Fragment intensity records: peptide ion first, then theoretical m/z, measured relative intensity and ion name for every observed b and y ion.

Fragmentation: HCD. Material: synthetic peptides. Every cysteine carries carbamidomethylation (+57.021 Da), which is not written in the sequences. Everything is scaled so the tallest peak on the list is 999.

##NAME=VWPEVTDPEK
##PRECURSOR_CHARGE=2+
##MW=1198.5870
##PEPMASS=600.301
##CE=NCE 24
"Peak m/z","Int.","Annotation"
"147.113","13","y1"
"286.155","432","b2"
"373.208","104","y3"
"383.208","3","b3"
"457.727","999","y8 2+"
"488.235","10","y4"
"550.767","66","y9 2+"
"589.283","20","y5"
"688.351","49","y6"
"712.366","3","b6"
"817.394","28","y7"
"914.447","980","y8"
"1100.526","4","y9"

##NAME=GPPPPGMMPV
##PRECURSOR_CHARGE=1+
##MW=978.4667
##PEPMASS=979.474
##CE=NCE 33
"Peak m/z","Int.","Annotation"
"155.081","659","b2"
"215.139","109","y2"
"252.134","411","b3"
"346.180","51","y3"
"349.187","415","b4"
"446.240","85","b5"
"503.261","77","b6"
"631.294","145","y6"
"634.302","140","b7"
"728.347","999","y7"
"765.342","265","b8"
"825.400","767","y8"
"922.453","51","y9"

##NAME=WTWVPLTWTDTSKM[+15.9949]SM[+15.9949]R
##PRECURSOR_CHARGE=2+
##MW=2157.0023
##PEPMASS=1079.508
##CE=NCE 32
"Peak m/z","Int.","Annotation"
"175.119","189","y1"
"288.134","692","b2"
"409.186","61","y3"
"474.214","895","b3"
"573.282","245","b4"
"684.317","43","y5"
"688.303","188","y11 2+"
"771.349","50","y6"
"793.371","902","y13 2+"
"842.905","100","y14 2+"
"872.396","202","y7"
"935.945","50","y15 2+"
"987.423","138","y8"
"1088.471","204","y9"
"1274.550","124","y10"
"1375.598","112","y11"
"1585.735","999","y13"
"1684.803","48","y14"

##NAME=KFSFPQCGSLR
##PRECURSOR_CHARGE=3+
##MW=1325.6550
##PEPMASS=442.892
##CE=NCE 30
"Peak m/z","Int.","Annotation"
"175.119","161","y1"
"188.121","13","y3 2+"
"276.171","55","b2"
"288.203","53","y2"
"296.647","61","y5 2+"
"304.166","29","b5 2+"
"363.203","52","b3"
"368.195","32","b6 2+"
"375.235","113","y3"
"409.203","147","y7 2+"
"432.257","754","y4"
"510.271","718","b4"
"592.287","999","y5"
"607.324","93","b5"
"720.346","122","y6"
"735.382","86","b6"
"817.398","21","y7"

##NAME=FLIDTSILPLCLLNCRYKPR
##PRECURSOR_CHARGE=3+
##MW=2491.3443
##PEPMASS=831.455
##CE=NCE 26
"Peak m/z","Int.","Annotation"
"175.119","41","y1"
"261.160","498","b2"
"374.244","43","b3"
"489.271","72","b4"
"590.318","35","b5"
"677.350","49","b6"
"790.435","39","b7"
"795.424","698","y12 2+"
"851.966","538","y13 2+"
"908.508","308","y14 2+"
"952.024","462","y15 2+"
"1002.548","409","y16 2+"
"1060.061","999","y17 2+"
"1116.603","745","y18 2+"
"1173.145","52","y19 2+"

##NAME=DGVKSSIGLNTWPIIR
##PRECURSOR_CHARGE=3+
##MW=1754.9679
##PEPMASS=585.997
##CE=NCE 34
"Peak m/z","Int.","Annotation"
"173.056","10","b2"
"175.119","112","y1"
"244.129","13","b5 2+"
"249.674","115","y4 2+"
"272.124","25","b3"
"288.203","46","y2"
"342.713","18","y5 2+"
"344.187","3","b7 2+"
"372.698","7","b8 2+"
"400.219","12","b4"
"401.287","48","y3"
"429.240","9","b9 2+"
"450.259","2","y7 2+"
"486.261","11","b10 2+"
"487.251","22","b5"
"498.340","999","y4"
"536.785","49","b11 2+"
"574.283","34","b6"
"684.419","162","y5"
"687.367","38","b7"
"742.933","3","y13 2+"
"744.389","122","b8"
"785.467","80","y6"
"857.473","59","b9"
"899.510","56","y7"
"971.516","23","b10"
"1069.615","3","y9"
"1072.563","20","b11"

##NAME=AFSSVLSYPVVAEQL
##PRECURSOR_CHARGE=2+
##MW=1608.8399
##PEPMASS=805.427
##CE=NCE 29
"Peak m/z","Int.","Annotation"
"132.102","115","y1"
"219.113","266","b2"
"260.160","579","y2"
"306.145","154","b3"
"389.203","154","y3"
"393.177","44","b4"
"460.240","152","y4"
"492.245","194","b5"
"559.309","265","y5"
"605.329","134","b6"
"692.361","119","b7"
"755.430","999","y7"
"855.425","110","b8"
"918.493","265","y8"
"1005.525","81","y9"
"1051.546","94","b10"
"1118.609","57","y10"
"1150.614","52","b11"
"1350.694","26","b13"

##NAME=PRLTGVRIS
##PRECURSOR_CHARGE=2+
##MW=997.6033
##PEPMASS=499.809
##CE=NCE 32
"Peak m/z","Int.","Annotation"
"106.050","298","y1"
"219.134","124","y2"
"254.161","211","b2"
"390.746","999","b7 2+"
"447.288","174","b8 2+"
"451.283","141","y8 2+"
"624.383","90","b6"
"632.373","198","y6"
"745.457","473","y7"

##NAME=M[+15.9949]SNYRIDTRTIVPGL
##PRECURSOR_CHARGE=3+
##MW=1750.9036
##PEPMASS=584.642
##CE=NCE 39
"Peak m/z","Int.","Annotation"
"132.102","312","y1"
"189.123","104","y2"
"235.075","65","b2"
"286.176","999","y3"
"349.118","27","b3"
"385.245","27","y4"
"577.275","135","b9 2+"
"627.798","188","b10 2+"
"684.340","305","b11 2+"
"733.875","133","b12 2+"
"759.425","59","y13 2+"
"802.941","47","y14 2+"
"810.912","45","b14 2+"
"856.525","58","y8"
"896.393","272","b7"